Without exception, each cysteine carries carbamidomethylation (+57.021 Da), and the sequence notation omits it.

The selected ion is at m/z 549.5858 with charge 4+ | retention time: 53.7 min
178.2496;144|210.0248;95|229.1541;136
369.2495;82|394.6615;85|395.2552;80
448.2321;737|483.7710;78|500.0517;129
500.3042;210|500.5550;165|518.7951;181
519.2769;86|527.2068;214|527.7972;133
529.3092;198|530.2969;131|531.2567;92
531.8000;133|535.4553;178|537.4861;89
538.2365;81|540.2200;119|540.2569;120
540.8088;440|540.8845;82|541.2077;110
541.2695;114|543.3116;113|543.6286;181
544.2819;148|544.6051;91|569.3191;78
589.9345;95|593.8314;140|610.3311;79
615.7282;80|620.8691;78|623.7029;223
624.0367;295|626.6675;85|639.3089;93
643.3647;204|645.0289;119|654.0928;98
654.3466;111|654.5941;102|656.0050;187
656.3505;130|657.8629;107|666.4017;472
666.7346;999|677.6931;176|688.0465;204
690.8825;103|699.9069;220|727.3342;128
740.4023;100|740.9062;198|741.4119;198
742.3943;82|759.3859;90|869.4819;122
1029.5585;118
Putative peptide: VVKAIGTKLVEGRVDSVRGVL
Estimated probability: 90%
Molecular formula: C97H175N29O28
Precursor error: -0.9 ppm
Explained intensity: 31%
Source protein: Uncharacterized protein (CHLRE_09g417200v5, A8J538)
Position in protein: 343-363
Stretches of unproven order: A4-K8, G12-L21
Fragment matches: 666.7346 -> y19+++ 13C; 666.4017 -> y19+++; 624.0367 -> y18+++ 13C; 623.7029 -> y18+++; 699.9069 -> y13++; 500.3042 -> y19++++ 13C; 643.3647 -> y12++; 529.3092 -> y10++; 500.5550 -> y19++++ 13C2; 593.8314 -> y11++; 500.0517 -> y19++++

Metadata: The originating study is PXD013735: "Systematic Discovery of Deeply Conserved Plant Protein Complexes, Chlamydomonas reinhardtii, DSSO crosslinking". Sampled organism(s): Chlamydomonas reinhardtii. Enzymatic digestion was performed using chymotrypsin. The instrument was Orbitrap Fusion Lumos, and the fragmentation method was CID.